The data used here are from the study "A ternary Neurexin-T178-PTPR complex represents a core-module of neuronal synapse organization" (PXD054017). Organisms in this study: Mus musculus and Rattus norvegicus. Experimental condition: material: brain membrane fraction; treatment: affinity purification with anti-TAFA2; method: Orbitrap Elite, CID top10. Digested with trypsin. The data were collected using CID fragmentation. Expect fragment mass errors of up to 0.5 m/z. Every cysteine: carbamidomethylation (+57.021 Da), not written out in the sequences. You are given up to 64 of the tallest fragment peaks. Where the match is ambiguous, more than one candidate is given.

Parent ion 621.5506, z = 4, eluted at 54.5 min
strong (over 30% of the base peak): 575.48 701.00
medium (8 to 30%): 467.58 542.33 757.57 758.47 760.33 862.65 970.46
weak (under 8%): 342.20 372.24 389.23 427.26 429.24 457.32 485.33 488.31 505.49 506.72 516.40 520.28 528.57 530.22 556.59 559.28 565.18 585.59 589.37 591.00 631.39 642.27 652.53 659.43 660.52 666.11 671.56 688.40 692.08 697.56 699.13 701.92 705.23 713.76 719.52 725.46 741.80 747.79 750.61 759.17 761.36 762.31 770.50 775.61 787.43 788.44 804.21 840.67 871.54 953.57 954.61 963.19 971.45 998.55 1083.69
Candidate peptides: {"DQGAQMEPLLPTRNDEEAVVDR": "99%"}
Mods: none
Elemental formula: C102H167N31O39S
Bonds covered: 7 of 21
Neutral mass: 2482.173 Da
Residues the ladder does not order: D1-E7, P8-L9, P11-E16, V20-R22
Annotation: 389.23 is y3; 467.58 is y12+++; 488.31 is y4; 542.33 is y5-NH3 or b10++; 559.28 is y5; 575.48 is y15+++; 688.40 is y6; 701.00 is y12++; 757.57 is y13++; 760.33 is b7; 761.36 is b7 M+1; 862.65 is y15++; 970.46 is b9; 971.45 is b9 M+1